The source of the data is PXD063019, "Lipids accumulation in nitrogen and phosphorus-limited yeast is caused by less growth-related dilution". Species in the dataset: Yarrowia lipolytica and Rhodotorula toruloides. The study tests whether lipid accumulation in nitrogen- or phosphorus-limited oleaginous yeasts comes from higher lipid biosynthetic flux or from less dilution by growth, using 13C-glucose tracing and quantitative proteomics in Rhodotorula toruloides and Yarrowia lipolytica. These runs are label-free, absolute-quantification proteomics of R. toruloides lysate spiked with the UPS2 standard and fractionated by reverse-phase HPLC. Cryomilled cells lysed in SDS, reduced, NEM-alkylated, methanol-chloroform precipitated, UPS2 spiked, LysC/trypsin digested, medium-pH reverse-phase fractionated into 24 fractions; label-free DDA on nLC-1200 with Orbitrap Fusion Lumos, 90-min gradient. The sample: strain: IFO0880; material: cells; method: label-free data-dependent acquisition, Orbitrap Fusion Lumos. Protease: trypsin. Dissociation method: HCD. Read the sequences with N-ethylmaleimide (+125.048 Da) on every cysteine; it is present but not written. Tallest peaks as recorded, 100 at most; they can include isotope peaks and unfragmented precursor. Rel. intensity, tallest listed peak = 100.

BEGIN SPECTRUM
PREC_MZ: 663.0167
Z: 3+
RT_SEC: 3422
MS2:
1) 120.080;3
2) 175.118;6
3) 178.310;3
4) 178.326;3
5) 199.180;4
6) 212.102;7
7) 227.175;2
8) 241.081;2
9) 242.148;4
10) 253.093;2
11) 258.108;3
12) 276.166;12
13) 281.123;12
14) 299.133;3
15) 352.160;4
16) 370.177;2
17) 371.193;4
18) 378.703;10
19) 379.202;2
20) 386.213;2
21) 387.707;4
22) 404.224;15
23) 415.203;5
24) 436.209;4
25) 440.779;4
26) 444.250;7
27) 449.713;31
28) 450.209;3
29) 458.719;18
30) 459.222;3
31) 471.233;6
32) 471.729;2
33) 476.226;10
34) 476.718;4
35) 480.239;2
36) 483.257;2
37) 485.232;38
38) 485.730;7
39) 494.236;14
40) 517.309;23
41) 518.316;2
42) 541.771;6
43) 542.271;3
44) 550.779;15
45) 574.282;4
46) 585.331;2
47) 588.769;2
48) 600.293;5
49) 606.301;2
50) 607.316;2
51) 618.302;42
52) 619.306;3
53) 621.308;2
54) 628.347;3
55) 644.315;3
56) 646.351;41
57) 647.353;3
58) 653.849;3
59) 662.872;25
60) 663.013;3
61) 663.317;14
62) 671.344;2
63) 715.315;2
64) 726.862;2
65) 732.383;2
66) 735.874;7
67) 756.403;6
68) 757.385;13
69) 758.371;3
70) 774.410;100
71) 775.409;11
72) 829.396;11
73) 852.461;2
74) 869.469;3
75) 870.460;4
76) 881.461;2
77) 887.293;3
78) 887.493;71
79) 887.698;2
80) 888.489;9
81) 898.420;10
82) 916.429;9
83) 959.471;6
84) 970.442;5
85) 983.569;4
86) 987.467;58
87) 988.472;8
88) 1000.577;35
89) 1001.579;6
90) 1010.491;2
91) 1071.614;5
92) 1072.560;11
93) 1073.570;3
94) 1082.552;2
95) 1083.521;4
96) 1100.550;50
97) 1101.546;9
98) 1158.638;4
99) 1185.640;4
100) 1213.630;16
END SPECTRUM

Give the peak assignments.
175.118 is y1, 199.180 is LI-CO internal, 212.102 is PN internal, 227.175 is LI internal, 242.148 is IQ internal, 258.108 is QE internal, 276.166 is y2, 281.123 is PNS-H2O internal, 299.133 is PNS internal, 371.193 is IQE internal, 378.703 is y6-H2O++, 379.202 is y6-H2O++ isotope, 386.213 is y3-H2O, 387.707 is y6++, 404.224 is y3, 415.203 is b7++, 444.250 is y7++, 449.713 is b8-H2O++, 450.209 is b8-NH3++, 458.719 is b8++, 459.222 is b8++ isotope, 483.257 is PNSAL internal, 485.232 is b9-H2O++, 485.730 is b9-H2O++ isotope, 494.236 is b9++, 517.309 is y4, 518.316 is y4 isotope, 541.771 is b10-H2O++, 542.271 is b10-H2O++ isotope, 550.779 is b10++, 600.293 is b5-H2O, 607.316 is b11++, 618.302 is b5, 619.306 is b5 isotope, 646.351 is y5, 647.353 is y5 isotope, 663.013 is precursor+++, 671.344 is b12++, 726.862 is b13-H2O++, 735.874 is b13++, 756.403 is y6-H2O, 757.385 is y6-NH3, 774.410 is y6, 775.409 is y6 isotope, 829.396 is b7, 870.460 is y7-NH3, 887.493 is y7, 888.489 is y7 isotope, 898.420 is b8-H2O, 916.429 is b8, 959.471 is a9, 970.442 is b9-NH3, 987.467 is b9, 988.472 is b9 isotope, 1000.577 is y8, 1001.579 is y8 isotope, 1071.614 is y9, 1072.560 is a10, 1073.570 is a10 isotope, 1083.521 is b10-NH3, 1100.550 is b10, 1101.546 is b10 isotope, 1158.638 is y10, 1185.640 is a11, 1213.630 is b11

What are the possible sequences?
* RQMTTPNSALIQELQTR: near certain

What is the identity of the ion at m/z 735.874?
Ion: b13++. m/z: 735.874. Corresponds to the first 13 residues (RQMTTPNSALIQE), charge 2+.